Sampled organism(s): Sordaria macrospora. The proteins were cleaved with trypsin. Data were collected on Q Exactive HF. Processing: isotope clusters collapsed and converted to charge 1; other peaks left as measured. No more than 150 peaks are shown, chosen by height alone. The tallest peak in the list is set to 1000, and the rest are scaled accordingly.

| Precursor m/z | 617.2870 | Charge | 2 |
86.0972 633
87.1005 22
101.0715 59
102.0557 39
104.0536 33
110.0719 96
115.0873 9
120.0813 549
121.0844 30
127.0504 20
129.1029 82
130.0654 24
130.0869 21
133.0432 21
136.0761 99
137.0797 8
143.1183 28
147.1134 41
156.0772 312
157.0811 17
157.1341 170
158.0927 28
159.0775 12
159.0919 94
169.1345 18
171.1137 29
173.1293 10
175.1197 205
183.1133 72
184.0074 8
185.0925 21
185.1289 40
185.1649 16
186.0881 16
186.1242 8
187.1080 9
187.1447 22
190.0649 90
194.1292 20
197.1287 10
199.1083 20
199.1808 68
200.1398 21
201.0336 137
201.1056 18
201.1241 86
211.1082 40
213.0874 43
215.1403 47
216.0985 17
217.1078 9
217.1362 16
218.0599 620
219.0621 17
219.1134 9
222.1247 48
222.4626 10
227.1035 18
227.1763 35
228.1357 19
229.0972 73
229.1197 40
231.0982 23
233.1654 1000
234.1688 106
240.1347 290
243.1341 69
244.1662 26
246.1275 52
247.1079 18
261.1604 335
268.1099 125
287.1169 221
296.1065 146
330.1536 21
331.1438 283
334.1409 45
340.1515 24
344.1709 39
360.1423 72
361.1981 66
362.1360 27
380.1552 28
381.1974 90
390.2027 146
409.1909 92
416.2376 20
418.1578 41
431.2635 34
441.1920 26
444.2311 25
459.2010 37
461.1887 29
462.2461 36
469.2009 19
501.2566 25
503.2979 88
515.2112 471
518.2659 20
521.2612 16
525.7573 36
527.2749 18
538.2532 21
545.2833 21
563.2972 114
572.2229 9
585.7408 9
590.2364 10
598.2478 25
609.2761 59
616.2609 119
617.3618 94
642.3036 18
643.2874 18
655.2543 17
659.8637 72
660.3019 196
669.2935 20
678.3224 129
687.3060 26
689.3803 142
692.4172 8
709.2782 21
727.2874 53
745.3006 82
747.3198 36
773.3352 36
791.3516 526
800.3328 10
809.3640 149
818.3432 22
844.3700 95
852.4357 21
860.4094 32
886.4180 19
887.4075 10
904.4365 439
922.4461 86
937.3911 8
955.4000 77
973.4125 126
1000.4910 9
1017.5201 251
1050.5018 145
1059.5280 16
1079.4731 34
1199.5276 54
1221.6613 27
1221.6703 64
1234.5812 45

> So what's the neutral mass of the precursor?
M = (m/z − 1.00728) × 2 = 1232.559 Da.

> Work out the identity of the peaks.
y1 at 156.08; y2 at 287.12; y3 at 418.16; y4 at 515.21; y6 at 745.30; y7 at 844.37; y8 at 973.41; b2 at 261.16; b3 at 390.20; y5-H2O at 598.25; y6-H2O at 727.29; y8-H2O at 955.40; a2 at 233.17; internal-PMM at 360.14; internal-TPMM at 461.19; Imm-L/I at 86.10; Imm-E at 102.06; Imm-M at 104.05; Imm-H at 110.07; Imm-F at 120.08; Imm-L/I M+1 at 87.10; Imm-F M+1 at 121.08; y1 M+1 at 157.08; a2 M+1 at 234.17

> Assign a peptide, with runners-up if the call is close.
FIEVETPMMH (99%)

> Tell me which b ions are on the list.
b2 and b3.

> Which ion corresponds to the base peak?
The ion a2 gives the peak at m/z 233.1654; it corresponds to the first 2 residues (FI), charge 1+, minus CO.

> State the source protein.
lysine--tRNA ligase (SMACR_01083, A0A8S8ZWU0), residues 281 to 290.

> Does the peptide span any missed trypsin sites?
No site was missed.